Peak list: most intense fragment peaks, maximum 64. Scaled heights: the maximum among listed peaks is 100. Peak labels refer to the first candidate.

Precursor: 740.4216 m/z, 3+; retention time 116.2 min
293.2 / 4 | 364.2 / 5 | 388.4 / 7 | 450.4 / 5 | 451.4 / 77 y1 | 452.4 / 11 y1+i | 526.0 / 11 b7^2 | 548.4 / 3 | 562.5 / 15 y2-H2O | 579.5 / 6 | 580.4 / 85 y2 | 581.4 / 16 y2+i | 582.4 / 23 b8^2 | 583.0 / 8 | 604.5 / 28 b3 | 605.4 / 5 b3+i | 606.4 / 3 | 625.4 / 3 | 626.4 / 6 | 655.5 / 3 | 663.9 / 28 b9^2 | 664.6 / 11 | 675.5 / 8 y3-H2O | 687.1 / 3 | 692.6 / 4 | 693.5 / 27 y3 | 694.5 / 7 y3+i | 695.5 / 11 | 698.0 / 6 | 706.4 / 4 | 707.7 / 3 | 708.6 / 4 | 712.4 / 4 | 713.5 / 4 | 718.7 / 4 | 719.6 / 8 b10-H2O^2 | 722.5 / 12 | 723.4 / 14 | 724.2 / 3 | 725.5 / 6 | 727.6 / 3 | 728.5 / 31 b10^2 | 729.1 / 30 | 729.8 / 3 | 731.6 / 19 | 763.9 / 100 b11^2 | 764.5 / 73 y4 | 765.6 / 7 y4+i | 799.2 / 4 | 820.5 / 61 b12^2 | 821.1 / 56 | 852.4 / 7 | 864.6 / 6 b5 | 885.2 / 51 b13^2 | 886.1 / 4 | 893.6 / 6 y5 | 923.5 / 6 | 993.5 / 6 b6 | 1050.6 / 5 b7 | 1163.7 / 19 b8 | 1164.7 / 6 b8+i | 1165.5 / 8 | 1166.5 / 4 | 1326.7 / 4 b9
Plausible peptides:
- (tmtpro)-LSVPYEGLYEALEK(tmtpro) - almost certain, 99%
PTMs: a TMTpro tag on the N-terminus and a TMTpro tag on K14
Chemical formula: C91[13C]14H165N17[15N]4O30
Calculated monoisotopic mass: 2218.2382 Da
Mass error: +2.1 ppm
Bonds covered: 10 of 13
Source protein: Neuroendocrine convertase 1 (Pcsk1, P28840)
Position in protein: 692-705
Observed mass: 2218.243 Da
Order not fixed by the main ion series: L1-V3, P4-Y5

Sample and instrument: The sample analysed here came from Rattus norvegicus. Experimental condition: material: neurointermediate lobe of pituitary; strain: Sprague Dawley; fraction: 10. Digest: trypsin. How were the spectra acquired? On Orbitrap Fusion Lumos, using CID. Fragment tolerance: 0.5 m/z.